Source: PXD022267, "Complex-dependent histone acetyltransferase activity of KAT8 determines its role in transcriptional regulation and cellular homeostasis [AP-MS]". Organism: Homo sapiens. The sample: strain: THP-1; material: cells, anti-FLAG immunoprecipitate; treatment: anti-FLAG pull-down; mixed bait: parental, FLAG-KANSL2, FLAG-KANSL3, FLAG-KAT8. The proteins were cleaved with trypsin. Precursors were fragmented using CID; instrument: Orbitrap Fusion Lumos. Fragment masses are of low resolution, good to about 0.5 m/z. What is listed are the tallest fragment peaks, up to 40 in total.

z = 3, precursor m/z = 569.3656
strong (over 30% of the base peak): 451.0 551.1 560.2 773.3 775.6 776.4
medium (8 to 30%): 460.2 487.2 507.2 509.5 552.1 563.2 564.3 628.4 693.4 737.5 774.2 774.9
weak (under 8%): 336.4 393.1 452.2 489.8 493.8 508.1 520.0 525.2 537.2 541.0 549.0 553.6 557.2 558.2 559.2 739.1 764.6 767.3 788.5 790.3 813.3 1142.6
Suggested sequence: [TMTpro]-RPAAISIEIK[TMTpro]
Certainty: 98%
PTMs: a TMTpro tag on the N-terminus and a TMTpro tag on K10; Chemical formula: C65[13C]14H138N16[15N]4O20; Monoisotopic mass: 1705.0747 Da; Error: +0.1 ppm; Matched intensity: 20%; Cleavages seen: 4 of 9; Taxon: Homo sapiens; Observed mass: 1705.075 Da; Order taken from the database: R1-I5, S6-I7
Assigned peaks: 451.0 b6²⁺ or y1 | 628.4 b9²⁺ | 507.2 b7²⁺ | 693.4 y3 | 788.5 y4-H2O | 1142.6 b8 | 813.3 b5